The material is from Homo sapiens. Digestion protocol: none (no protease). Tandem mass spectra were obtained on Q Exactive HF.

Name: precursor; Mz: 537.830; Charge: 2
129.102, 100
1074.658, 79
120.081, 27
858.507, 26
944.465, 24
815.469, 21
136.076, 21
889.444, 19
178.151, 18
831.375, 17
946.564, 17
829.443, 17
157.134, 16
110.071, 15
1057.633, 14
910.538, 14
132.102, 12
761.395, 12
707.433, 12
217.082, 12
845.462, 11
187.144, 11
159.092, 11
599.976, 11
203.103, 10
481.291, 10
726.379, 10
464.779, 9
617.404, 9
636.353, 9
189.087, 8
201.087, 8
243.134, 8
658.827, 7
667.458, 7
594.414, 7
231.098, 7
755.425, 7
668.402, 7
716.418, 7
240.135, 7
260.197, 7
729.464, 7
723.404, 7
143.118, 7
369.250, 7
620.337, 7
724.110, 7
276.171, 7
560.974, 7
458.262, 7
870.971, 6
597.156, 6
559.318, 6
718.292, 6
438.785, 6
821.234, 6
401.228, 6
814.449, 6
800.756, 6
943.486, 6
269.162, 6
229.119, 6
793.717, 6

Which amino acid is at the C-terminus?
Leucine or isoleucine, i.e. L/I.

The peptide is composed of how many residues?
Length: 9 residues.

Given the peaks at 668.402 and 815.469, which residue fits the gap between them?
With a residue mass of 147.068, phenylalanine (F) matches the gap of 147.067.

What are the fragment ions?
  120.081 imm. F
  132.102 y_1
  240.135 b_2-H2O
  260.197 y_2
  458.262 b_4
  464.779 y_8-H2O++
  617.404 y_5
  668.402 b_6
  815.469 b_7
  946.564 y_8
  1074.658 prec

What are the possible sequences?
- KESLPLFKI	99%

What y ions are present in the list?
y1, y2, y5 and y8.